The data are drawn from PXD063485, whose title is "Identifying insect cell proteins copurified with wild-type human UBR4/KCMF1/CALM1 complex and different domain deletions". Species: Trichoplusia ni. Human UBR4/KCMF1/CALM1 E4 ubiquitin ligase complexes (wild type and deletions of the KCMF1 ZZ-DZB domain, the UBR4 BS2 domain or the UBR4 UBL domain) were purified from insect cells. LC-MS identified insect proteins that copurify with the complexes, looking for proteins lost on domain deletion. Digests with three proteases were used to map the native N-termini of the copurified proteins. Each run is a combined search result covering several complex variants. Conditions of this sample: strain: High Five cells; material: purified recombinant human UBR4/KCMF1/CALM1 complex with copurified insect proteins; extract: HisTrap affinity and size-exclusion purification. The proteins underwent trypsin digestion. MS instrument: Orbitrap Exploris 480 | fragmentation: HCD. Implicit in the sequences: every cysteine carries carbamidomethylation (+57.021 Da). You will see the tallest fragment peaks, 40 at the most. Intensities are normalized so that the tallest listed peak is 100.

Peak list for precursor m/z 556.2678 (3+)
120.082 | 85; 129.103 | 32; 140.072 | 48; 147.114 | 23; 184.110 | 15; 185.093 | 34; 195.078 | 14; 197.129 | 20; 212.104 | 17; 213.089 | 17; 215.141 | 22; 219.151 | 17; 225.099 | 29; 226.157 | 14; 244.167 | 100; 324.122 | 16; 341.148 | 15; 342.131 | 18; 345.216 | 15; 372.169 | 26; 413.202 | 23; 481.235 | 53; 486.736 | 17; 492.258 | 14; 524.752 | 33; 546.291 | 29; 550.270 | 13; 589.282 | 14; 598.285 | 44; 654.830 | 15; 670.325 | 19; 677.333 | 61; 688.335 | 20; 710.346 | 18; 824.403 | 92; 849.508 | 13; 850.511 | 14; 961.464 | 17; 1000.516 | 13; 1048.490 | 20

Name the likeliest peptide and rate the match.
QTEIFSHFMSNTPK
Reliability: secure

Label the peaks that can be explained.
244.167 is y2; 824.403 is y7; 120.082 is imm F; 677.333 is y6; 481.235 is y8^2; 598.285 is y10^2; 524.752 is y9^2; 129.103 is y1-18; 225.099 is internal SH; 546.291 is y5; 372.169 is internal FSH; 147.114 is y1; 413.202 is b7-18^2; 1048.490 is y9; 688.335 is b6-18; 710.346 is y12-18^2; 342.131 is b3-17; 213.089 is b2-17; 212.104 is b2-18; 961.464 is y8; 486.736 is b8-18^2; 345.216 is y3; 654.830 is y11^2; 341.148 is b3-18; 226.157 is y2-18; 589.282 is y10-18^2; 550.270 is p-18^3

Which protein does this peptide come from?
Chromatin-remodeling complex ATPase chain Iswi isoform X1 (LOC113508326, A0A7E5X3T9), residues 52 to 65.